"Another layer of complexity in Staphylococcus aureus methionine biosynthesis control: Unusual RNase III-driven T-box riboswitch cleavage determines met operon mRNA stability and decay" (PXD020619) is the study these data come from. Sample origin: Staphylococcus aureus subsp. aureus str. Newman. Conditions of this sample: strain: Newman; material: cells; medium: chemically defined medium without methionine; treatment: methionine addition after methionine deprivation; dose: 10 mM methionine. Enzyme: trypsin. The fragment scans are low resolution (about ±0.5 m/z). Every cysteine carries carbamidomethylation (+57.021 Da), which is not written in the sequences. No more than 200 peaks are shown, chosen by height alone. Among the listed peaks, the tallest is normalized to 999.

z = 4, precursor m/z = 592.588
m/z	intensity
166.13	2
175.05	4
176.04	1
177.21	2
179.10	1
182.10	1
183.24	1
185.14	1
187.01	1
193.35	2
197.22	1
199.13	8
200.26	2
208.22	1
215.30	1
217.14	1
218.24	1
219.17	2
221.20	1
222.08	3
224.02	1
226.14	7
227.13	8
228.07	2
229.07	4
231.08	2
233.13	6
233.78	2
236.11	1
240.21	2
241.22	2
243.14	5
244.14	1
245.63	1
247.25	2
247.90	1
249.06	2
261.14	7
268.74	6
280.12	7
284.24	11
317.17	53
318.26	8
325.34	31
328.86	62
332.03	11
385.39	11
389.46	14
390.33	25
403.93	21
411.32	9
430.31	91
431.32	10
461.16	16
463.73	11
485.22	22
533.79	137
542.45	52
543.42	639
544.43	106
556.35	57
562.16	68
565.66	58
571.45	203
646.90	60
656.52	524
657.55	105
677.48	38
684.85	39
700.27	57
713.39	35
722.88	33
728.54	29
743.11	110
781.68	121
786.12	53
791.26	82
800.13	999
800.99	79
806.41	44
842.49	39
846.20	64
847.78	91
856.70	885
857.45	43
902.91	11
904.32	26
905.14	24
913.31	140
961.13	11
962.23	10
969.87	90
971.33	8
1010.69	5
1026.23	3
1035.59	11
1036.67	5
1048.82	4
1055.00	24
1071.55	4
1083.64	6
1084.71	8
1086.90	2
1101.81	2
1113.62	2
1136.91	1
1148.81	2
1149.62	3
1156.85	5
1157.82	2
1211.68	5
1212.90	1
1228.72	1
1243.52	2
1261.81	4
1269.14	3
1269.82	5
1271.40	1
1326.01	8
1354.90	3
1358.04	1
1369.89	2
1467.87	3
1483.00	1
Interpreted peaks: 317.17 = y_3 +GIK | 430.31 = y_4 +L | 543.42 = y_5 +L | 656.52 = y_6 +I | 328.86 = y_6^2+ | 700.27 = y_13^2+ | 781.68 = y_14^2+ +Y | 846.20 = y_15^2+ +E | 728.54 = y_19^3+ | 677.48 = b_6 | 806.41 = b_7 +E | 403.93 = b_7^2+ | 485.22 = b_8^2+ +Y | 542.45 = b_9^2+ +N | 743.11 = b_13^2+ | 800.13 = b_14^2+ +N | 856.70 = b_15^2+ +L | 571.45 = b_15^3+ | 913.31 = b_16^2+ +I | 969.87 = b_17^2+ +L | 791.26 = b_14-18^2+ or b_14-17^2+ | 847.78 = b_15-18^2+ or b_15-17^2+ | 431.32 = y_4 isotope | 544.43 = y_5 isotope | 657.55 = y_6 isotope
Candidate sequences: {"IAHEILEYNKGTDNLILLGIK": "confident"}
PTMs: none
Elemental formula: C108H179N27O32
Matched intensity: 80%
Bonds covered: 11 of 20
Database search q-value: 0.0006
Source protein: Bifunctional protein PyrR (pyrR, A6QG99)
Protein positions: 19-39
Neutral mass: 2366.323 Da
Residues whose order the peaks leave open: I1-A2, H3-L6, K10-D13, G19-K21